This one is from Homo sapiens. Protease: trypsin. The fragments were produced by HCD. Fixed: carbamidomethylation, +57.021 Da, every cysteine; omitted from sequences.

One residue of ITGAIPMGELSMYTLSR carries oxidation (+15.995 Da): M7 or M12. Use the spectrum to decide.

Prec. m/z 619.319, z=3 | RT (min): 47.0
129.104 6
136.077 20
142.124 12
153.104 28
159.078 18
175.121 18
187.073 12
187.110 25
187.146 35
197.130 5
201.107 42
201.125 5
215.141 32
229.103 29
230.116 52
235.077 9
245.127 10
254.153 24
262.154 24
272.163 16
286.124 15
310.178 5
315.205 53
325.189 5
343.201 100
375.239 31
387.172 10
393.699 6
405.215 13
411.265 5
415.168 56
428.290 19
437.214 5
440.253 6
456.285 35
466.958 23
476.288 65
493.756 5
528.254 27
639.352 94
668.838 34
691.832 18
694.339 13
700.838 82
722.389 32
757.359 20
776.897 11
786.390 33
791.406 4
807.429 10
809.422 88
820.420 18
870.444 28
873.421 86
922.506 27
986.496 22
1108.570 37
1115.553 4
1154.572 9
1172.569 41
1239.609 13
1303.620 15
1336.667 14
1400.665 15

Judged by y6 at 786.390, y7 at 873.421 and y10 at 1172.569, the fit is to M12 and not to M7. Modified at M12: ITGAIPMGELSM(ox)YTLSR.

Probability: 99%
Fragment assignments:
  343.201 b4
  639.352 y5
  809.422 y7-64
  873.421 y7
  700.838 y12^2
  476.288 y4
  415.168 internal PMGE
  315.205 a4
  230.116 internal TGA
  201.107 internal PM-28
  1172.569 y10
  1108.570 y10-64
  456.285 b5
  187.146 a2
  668.838 y12-64^2
  786.390 y6
  215.141 b2
  722.389 y6-64
  375.239 y3
  229.103 internal PM
  870.444 b9
  922.506 y8-64
  528.254 internal PMGEL
  254.153 b3-18
  262.154 y2
  136.077 Imm-Y
  428.290 a5
  691.832 y12-18^2
  159.078 internal TG
  175.121 y1
  272.163 b3
  1400.665 y12
  286.124 internal PMG
  1303.620 y11
  1336.667 y12-64
  405.215 y7-64^2
  1239.609 y11-64
  187.073 internal GE
  245.127 y2-17
  1154.572 y10-18
  235.077 internal SM(ox)
  393.699 y6^2
  197.130 b2-18
  493.756 y8^2
  201.125 internal LS
  325.189 b4-18
  437.214 y7^2
  1115.553 y9